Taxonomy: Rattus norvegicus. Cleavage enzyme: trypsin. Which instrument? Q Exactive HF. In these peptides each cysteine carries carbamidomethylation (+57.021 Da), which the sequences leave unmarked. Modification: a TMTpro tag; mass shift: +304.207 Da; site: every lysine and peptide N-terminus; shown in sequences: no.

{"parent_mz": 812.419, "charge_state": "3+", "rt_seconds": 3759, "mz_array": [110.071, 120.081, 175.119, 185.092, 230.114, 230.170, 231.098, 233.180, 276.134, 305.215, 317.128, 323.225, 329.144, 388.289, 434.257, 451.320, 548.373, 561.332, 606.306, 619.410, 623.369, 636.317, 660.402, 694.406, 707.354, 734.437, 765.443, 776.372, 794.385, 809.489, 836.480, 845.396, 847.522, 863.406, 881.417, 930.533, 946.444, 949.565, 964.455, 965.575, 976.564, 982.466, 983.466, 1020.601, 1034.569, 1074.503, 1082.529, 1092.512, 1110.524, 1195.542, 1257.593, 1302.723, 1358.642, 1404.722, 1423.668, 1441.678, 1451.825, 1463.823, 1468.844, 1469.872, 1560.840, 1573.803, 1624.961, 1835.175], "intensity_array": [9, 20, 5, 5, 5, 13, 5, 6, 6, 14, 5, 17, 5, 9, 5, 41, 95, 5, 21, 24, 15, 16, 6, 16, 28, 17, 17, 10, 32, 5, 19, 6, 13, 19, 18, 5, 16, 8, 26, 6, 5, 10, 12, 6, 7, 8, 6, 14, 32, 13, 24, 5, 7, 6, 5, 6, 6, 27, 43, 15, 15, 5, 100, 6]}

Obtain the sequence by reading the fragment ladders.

Precursor: m/z 812.419; charge: 3+; neutral mass: 2434.235 Da.

y ladder (C-terminus first), start = water + proton (19.018):
y1 451.320: +432.302 = K(+304.21)
y2 548.373: +97.053 = P
y3 619.410: +71.037 = A
y4 734.437: +115.027 = D
y5 847.522: +113.085 = L/I
y6 976.564: +129.042 = E
From the last y ion to the whole peptide (MH+): 1458.68 = an unread stretch

b ions: N-terminus first, starting mass one proton (1.007):
b1 434.257: +433.250 = E with the terminal +304.21
b3 636.317: +202.060 = possibly A + M, or D + S (order not shown)
b4 707.354: +71.037 = A
b5 794.385: +87.031 = S
b6 881.417: +87.032 = S
b7 982.466: +101.049 = T
b8 1110.524: +128.058 = Q
b9 1257.593: +147.069 = F
b10 1358.642: +101.049 = T

From b 1358.642, y 976.564 and the neutral mass: 101.04 = T

Putting the steps together: E<202.060>ASSTQFTTELDAPK. This is not a full sequence. Leu and Ile weigh the same, so both are written L.

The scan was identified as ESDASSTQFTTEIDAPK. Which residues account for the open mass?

SD accounts for the 202.060 gap (calc. 202.059).
Calculated mass 2434.236 Da; observed 2434.235 Da.

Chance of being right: 0.99
Marked peaks: 548.37: y2; 451.32: y1; 1110.52: b8; 794.39: b5; 707.35: b4; 964.46: b7-18; 1257.59: b9; 619.41: y3; 120.08: imm. F; 863.41: b6-18; 881.42: b6; 734.44: y4; 636.32: b3; 1092.51: b8-18; 305.22: tag ion; 847.52: y5; 983.47: b7 13C; 982.47: b7; 776.37: b5-18; 1358.64: b10; 1082.53: a8; 276.13: internal QF; 1441.68: b11-18; 230.11: internal TQ; 976.56: y6; 434.26: b1; 231.10: internal TE